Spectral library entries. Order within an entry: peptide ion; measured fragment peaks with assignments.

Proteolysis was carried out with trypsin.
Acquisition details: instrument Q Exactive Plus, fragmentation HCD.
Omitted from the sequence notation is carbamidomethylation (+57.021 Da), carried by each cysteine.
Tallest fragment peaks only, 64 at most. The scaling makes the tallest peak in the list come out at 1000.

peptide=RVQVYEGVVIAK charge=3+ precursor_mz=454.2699
mz 101.071 abund 51 imm Q
mz 102.055 abund 149 imm E
mz 110.071 abund 139
mz 112.087 abund 35 imm R-NH3
mz 115.086 abund 100
mz 119.049 abund 46
mz 120.080 abund 240 b2-NH3++
mz 129.102 abund 438 y1-H2O+
mz 130.086 abund 184 y1-NH3+
mz 136.075 abund 1000 imm Y
mz 143.081 abund 54
mz 143.117 abund 114
mz 147.112 abund 274 y1+
mz 157.096 abund 55 int(GV)
mz 157.133 abund 90 int(IA-CO)
mz 159.076 abund 42 int(EG-CO)
mz 159.091 abund 54
mz 159.111 abund 36
mz 171.112 abund 42
mz 173.127 abund 83
mz 175.118 abund 101
mz 185.127 abund 54 int(IA)
mz 185.164 abund 66
mz 187.071 abund 33 int(EG)
mz 187.107 abund 42
mz 187.143 abund 45
mz 192.620 abund 32 b3++
mz 195.087 abund 34
mz 197.127 abund 44
mz 200.101 abund 37
mz 200.138 abund 62 y2-H2O+
mz 201.122 abund 76 y2-NH3+
mz 203.101 abund 42
mz 215.138 abund 35
mz 218.149 abund 253 y2+
mz 228.133 abund 48 int(VQ)
mz 256.162 abund 92 int(GVV)
mz 260.196 abund 31
mz 286.138 abund 53 int(EGV)
mz 293.111 abund 33 int(YE)
mz 331.232 abund 126 y3+
mz 339.201 abund 42
mz 367.196 abund 43
mz 374.238 abund 66
mz 384.233 abund 275 b3+
mz 430.300 abund 106 y4+
mz 445.276 abund 73
mz 483.301 abund 507 b4+
mz 502.282 abund 32
mz 514.218 abund 49
mz 523.788 abund 145
mz 533.282 abund 51
mz 549.736 abund 31
mz 584.246 abund 71
mz 586.389 abund 170 y6+
mz 593.253 abund 34
mz 608.840 abund 92
mz 618.371 abund 74 a5+
mz 646.364 abund 129 b5+
mz 697.426 abund 35 y7-H2O+
mz 706.347 abund 41
mz 715.432 abund 123 y7+
mz 722.373 abund 37
mz 832.424 abund 63 b7+
Posterior probability: 99%

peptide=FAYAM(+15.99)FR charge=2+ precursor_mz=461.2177
mz 70.066 abund 154
mz 70.368 abund 23
mz 70.373 abund 26
mz 72.081 abund 212
mz 74.061 abund 46
mz 84.045 abund 43
mz 84.081 abund 127
mz 86.097 abund 505
mz 88.039 abund 17
mz 101.071 abund 30
mz 102.055 abund 37
mz 110.071 abund 63
mz 115.086 abund 19
mz 120.081 abund 1000 imm F
mz 120.087 abund 18
mz 129.066 abund 16
mz 129.102 abund 215
mz 130.086 abund 68
mz 136.075 abund 366 imm Y
mz 143.118 abund 31
mz 147.112 abund 149
mz 157.133 abund 28
mz 159.076 abund 23
mz 169.133 abund 34
mz 171.112 abund 20
mz 173.128 abund 50
mz 175.119 abund 55 y1+
mz 183.112 abund 20
mz 186.087 abund 35
mz 191.117 abund 355 a2+
mz 197.128 abund 20
mz 201.123 abund 69
mz 207.112 abund 64
mz 215.138 abund 52
mz 219.112 abund 125 b2+
mz 219.148 abund 76
mz 229.116 abund 20
mz 235.106 abund 33
mz 235.143 abund 32
mz 247.143 abund 66
mz 257.160 abund 28
mz 258.143 abund 36
mz 260.196 abund 29
mz 261.158 abund 17
mz 275.170 abund 29
mz 297.154 abund 17
mz 305.158 abund 17 y2-NH3+
mz 312.735 abund 20
mz 315.128 abund 24
mz 315.165 abund 17
mz 322.184 abund 19 y2+
mz 332.192 abund 214
mz 405.223 abund 23 y3-CH4SO+
mz 443.224 abund 132
mz 463.272 abund 17
mz 469.220 abund 47 y3+
mz 476.260 abund 120 y4-CH4SO+
mz 540.258 abund 123 y4+
mz 612.294 abund 19
mz 615.384 abund 18
mz 639.323 abund 308 y5-CH4SO+
mz 703.321 abund 107 y5+
mz 710.359 abund 118 y6-CH4SO+
mz 774.358 abund 44 y6+
Posterior probability: 99%

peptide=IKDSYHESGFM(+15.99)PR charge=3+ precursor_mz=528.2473
mz 110.071 abund 306 imm H
mz 112.086 abund 36 imm R-NH3
mz 115.086 abund 25
mz 120.080 abund 96 imm F
mz 127.086 abund 30
mz 129.102 abund 1000
mz 130.086 abund 103
mz 133.042 abund 22
mz 136.075 abund 243 imm Y
mz 143.117 abund 38
mz 147.112 abund 130
mz 155.081 abund 26
mz 156.076 abund 28
mz 158.092 abund 22 y1-NH3+
mz 171.076 abund 25
mz 173.127 abund 29
mz 175.118 abund 59 y1+
mz 185.164 abund 56
mz 199.179 abund 23
mz 201.122 abund 52
mz 204.134 abund 62
mz 215.137 abund 24
mz 218.149 abund 33
mz 226.118 abund 34
mz 239.112 abund 45
mz 242.185 abund 25 b2+
mz 244.128 abund 25
mz 244.165 abund 37
mz 251.149 abund 35
mz 255.143 abund 69 y2-NH3+
mz 267.108 abund 28
mz 272.169 abund 46 y2+
mz 301.128 abund 31
mz 456.717 abund 68 y8-CH4SO++
mz 457.230 abund 28
mz 475.195 abund 43
mz 488.715 abund 88 y8++
mz 500.273 abund 112
mz 503.189 abund 50 int(DSYH)
mz 506.248 abund 24
mz 559.299 abund 47 y5-CH4SO+
mz 570.253 abund 22 y9++
mz 581.767 abund 26 y10-CH4SO++
mz 613.767 abund 28 y10++
mz 623.296 abund 58 y5+
mz 630.279 abund 32
mz 631.281 abund 51
mz 632.229 abund 25
mz 639.279 abund 92 y11-CH4SO++
mz 646.329 abund 175 y6-CH4SO+
mz 662.776 abund 31 y11-NH3++
mz 671.275 abund 144 y11++
mz 688.372 abund 25
mz 703.324 abund 93 y12-CH4SO++
mz 710.322 abund 155 y6+
mz 726.834 abund 22
mz 735.324 abund 76 y12++
mz 760.321 abund 24
mz 775.370 abund 157 y7-CH4SO+
mz 821.358 abund 27 y7-H2O+
mz 839.369 abund 149 y7+
mz 870.433 abund 35
mz 912.428 abund 79 y8-CH4SO+
mz 976.427 abund 43 y8+
Posterior probability: 99%

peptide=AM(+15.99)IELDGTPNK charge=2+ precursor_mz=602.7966
mz 84.044 abund 97 imm E-H2O
mz 84.081 abund 276 imm K-NH3
mz 86.097 abund 651 imm L/I
mz 101.071 abund 111
mz 102.055 abund 96 imm E
mz 110.071 abund 204
mz 115.086 abund 80
mz 120.080 abund 92
mz 127.086 abund 95
mz 129.065 abund 65
mz 129.102 abund 500 y1-H2O+
mz 130.086 abund 173 y1-NH3+
mz 133.060 abund 138
mz 136.075 abund 208
mz 138.054 abund 558
mz 143.117 abund 108
mz 147.112 abund 343 y1+
mz 155.081 abund 104 b2-CH4SO+
mz 159.112 abund 1000
mz 171.112 abund 69
mz 185.164 abund 229
mz 187.107 abund 428
mz 199.180 abund 62
mz 201.122 abund 75
mz 202.052 abund 309
mz 212.102 abund 81
mz 213.158 abund 214
mz 215.138 abund 85
mz 219.079 abund 526 b2+
mz 243.132 abund 81
mz 244.091 abund 170
mz 258.144 abund 82
mz 260.195 abund 61
mz 276.153 abund 76
mz 302.133 abund 110
mz 319.160 abund 88
mz 332.162 abund 103 b3+
mz 341.181 abund 60 y3-NH3+
mz 357.157 abund 73
mz 358.206 abund 382 y3+
mz 387.709 abund 69
mz 391.178 abund 78
mz 418.265 abund 123
mz 440.258 abund 82
mz 457.289 abund 70
mz 496.803 abund 106
mz 516.278 abund 107 y5+
mz 546.324 abund 88
mz 570.375 abund 80
mz 570.791 abund 67 prec-CH4SO++
mz 585.324 abund 61
mz 631.301 abund 250 y6+
mz 677.363 abund 60
mz 707.430 abund 144
mz 744.384 abund 178 y7+
mz 774.414 abund 593
mz 778.469 abund 84
mz 855.415 abund 60 y8-H2O+
mz 873.425 abund 142 y8+
mz 879.511 abund 146
mz 885.451 abund 82
mz 986.510 abund 202 y9+
mz 992.597 abund 117
mz 1017.500 abund 146
Posterior probability: 99%

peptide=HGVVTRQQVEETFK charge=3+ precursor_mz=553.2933
mz 120.081 abund 536 imm F
mz 129.065 abund 63
mz 129.102 abund 1000 y1-H2O+
mz 130.086 abund 497 y1-NH3+
mz 136.075 abund 672
mz 138.065 abund 66
mz 143.117 abund 171
mz 147.112 abund 593 y1+
mz 157.096 abund 91
mz 157.133 abund 106
mz 159.076 abund 117
mz 167.092 abund 75 a2+
mz 169.096 abund 59
mz 171.112 abund 83
mz 171.148 abund 61
mz 173.091 abund 61
mz 173.127 abund 70
mz 175.119 abund 149
mz 185.091 abund 62
mz 185.128 abund 84
mz 185.164 abund 501
mz 186.086 abund 100
mz 187.070 abund 65
mz 195.087 abund 269 b2+
mz 201.122 abund 121
mz 203.101 abund 63
mz 207.112 abund 98
mz 213.158 abund 172
mz 218.149 abund 94
mz 231.096 abund 88
mz 235.106 abund 59
mz 235.143 abund 124
mz 276.145 abund 63 b3-H2O+
mz 294.153 abund 113 b3+
mz 294.183 abund 125 y2+
mz 391.195 abund 86
mz 395.230 abund 80 y3+
mz 413.747 abund 59
mz 453.750 abund 111 b8++
mz 503.284 abund 115 b9++
mz 504.275 abund 163
mz 524.270 abund 69 y4+
mz 544.791 abund 68
mz 567.801 abund 157 b10++
mz 575.314 abund 206
mz 592.309 abund 67
mz 630.323 abund 146
mz 632.324 abund 229 b11++
mz 664.330 abund 178
mz 665.324 abund 97
mz 673.845 abund 218 b12-H2O++
mz 682.854 abund 139 b12++
mz 708.392 abund 71
mz 732.387 abund 67 y12++
mz 732.898 abund 75
mz 738.378 abund 168
mz 760.902 abund 251 y13++
mz 761.405 abund 267 b7-NH3+
mz 830.423 abund 202
mz 842.448 abund 76
mz 846.422 abund 67
mz 894.420 abund 266
mz 1126.578 abund 69
mz 1227.631 abund 71
Posterior probability: 99%

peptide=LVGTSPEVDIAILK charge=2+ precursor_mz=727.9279
mz 101.071 abund 69
mz 102.055 abund 104 imm E
mz 110.071 abund 233
mz 115.086 abund 62
mz 120.081 abund 443
mz 129.102 abund 455 y1-H2O+
mz 130.086 abund 167 y1-NH3+
mz 136.075 abund 342
mz 143.117 abund 90
mz 147.112 abund 250 y1+
mz 157.097 abund 59 int(VG)
mz 157.133 abund 70 int(IA-CO)
mz 159.076 abund 94 int(GT)
mz 159.091 abund 66
mz 171.112 abund 93
mz 173.128 abund 103
mz 175.119 abund 70
mz 183.112 abund 55
mz 183.148 abund 61
mz 185.092 abund 55 int(SP)
mz 185.130 abund 62 int(IA)
mz 185.164 abund 1000 a2+
mz 187.071 abund 55
mz 187.143 abund 60
mz 197.128 abund 68
mz 199.180 abund 79 int(IL-CO)
mz 201.123 abund 141 int(EV-CO)
mz 213.159 abund 411 b2+
mz 215.138 abund 103
mz 227.102 abund 96 int(PE)
mz 227.174 abund 65 int(IL)
mz 228.097 abund 120
mz 228.133 abund 104
mz 229.118 abund 58 int(EV)
mz 230.113 abund 65
mz 233.164 abund 56
mz 240.133 abund 73 int(VGT-H2O)
mz 243.132 abund 79
mz 258.144 abund 64 int(VGT)
mz 260.196 abund 146 y2+
mz 270.180 abund 107 b3+
mz 299.171 abund 68
mz 300.154 abund 56 int(DIA)
mz 326.170 abund 78 int(PEV)
mz 327.166 abund 59
mz 413.242 abund 62
mz 440.250 abund 61 b5-H2O+
mz 441.196 abund 125 int(PEVD)
mz 444.316 abund 147 y4+
mz 499.299 abund 250 y9++
mz 554.280 abund 69 int(PEVDI)
mz 557.401 abund 108 y5+
mz 573.335 abund 68
mz 625.317 abund 159 int(PEVDIA)
mz 672.430 abund 104 y6+
mz 712.348 abund 58
mz 738.402 abund 112
mz 771.504 abund 92
mz 825.432 abund 57
mz 852.400 abund 54
mz 870.413 abund 57
mz 997.592 abund 451 y9+
mz 1084.624 abund 175 y10+
mz 1242.693 abund 276 y12+
Posterior probability: 99%